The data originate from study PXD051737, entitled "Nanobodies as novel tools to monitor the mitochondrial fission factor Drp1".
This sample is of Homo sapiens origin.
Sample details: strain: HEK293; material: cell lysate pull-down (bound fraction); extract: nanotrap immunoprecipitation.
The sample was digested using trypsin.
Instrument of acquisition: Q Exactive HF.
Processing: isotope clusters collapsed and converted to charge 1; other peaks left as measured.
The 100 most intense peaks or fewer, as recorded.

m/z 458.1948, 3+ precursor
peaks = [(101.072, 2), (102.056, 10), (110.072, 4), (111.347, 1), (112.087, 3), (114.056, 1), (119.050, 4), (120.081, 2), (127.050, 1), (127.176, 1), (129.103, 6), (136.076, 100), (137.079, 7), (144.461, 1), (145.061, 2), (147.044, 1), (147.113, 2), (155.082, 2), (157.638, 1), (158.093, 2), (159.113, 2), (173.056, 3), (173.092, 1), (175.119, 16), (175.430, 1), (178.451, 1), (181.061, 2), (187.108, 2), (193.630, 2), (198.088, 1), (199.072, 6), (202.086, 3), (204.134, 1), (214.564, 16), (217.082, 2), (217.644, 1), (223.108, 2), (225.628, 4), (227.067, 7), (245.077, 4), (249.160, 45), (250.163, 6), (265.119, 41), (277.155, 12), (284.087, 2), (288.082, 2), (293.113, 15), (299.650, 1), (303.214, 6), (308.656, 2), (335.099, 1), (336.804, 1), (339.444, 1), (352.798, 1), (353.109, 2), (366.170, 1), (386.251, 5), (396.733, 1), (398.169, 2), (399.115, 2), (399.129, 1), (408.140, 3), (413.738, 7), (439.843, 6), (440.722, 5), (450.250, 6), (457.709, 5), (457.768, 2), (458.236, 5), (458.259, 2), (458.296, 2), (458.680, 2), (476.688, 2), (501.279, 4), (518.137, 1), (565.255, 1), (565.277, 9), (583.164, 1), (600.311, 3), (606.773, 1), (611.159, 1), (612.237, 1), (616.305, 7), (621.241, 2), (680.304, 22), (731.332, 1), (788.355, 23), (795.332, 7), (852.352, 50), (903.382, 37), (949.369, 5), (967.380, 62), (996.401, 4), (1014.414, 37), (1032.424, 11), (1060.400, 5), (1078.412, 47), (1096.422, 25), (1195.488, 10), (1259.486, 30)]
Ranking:
- IYEDGDDDM[+15.9949]KR: 0.99
Modified residues: oxidation on M9 | Chemical formula: C55H85N15O24S | Monoisotopic mass: 1371.5613 Da | Precursor mass error: +1.0 ppm | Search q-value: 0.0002 | Source protein: Calcyclin-binding protein (CACYBP, Q9HB71) | Measured neutral mass: 1371.563 Da
Peak annotations:
- y1, 175.119
- y2, 303.214
- y3, 450.250
- y3(2+), 225.628
- y4, 565.277
- y5, 680.304
- y6, 795.332
- y6(2+), 398.169
- y7, 852.352
- y8, 967.380
- y9, 1096.422
- y10, 1259.486
- b2, 277.155
- y1-NH3, 158.093
- y3-CH4SO, 386.251
- y3-CH4SO(2+), 193.630
- y4-CH4SO, 501.279
- y5-CH4SO, 616.305
- y6-CH4SO, 731.332
- y6-CH4SO(2+), 366.170
- y7-CH4SO, 788.355
- y8-CH4SO, 903.382
- y8-H2O, 949.369
- y9-CH4SO, 1032.424
- y9-H2O, 1078.412
- y10-CH4SO, 1195.488
- y10-H2O(2+), 621.241
- a2, 249.160
- internal DG-CO, 145.061
- internal DG, 173.056
- internal ED-CO, 217.082
- internal ED-H2O, 227.067
- internal ED, 245.077
- internal YE-CO, 265.119
- internal DGD, 288.082
- internal YE, 293.113
- internal YED, 408.140
- immonium E, 102.056
- immonium R-NH3, 112.087
- immonium Y, 136.076
- immonium Y+i, 137.079
- a2+i, 250.163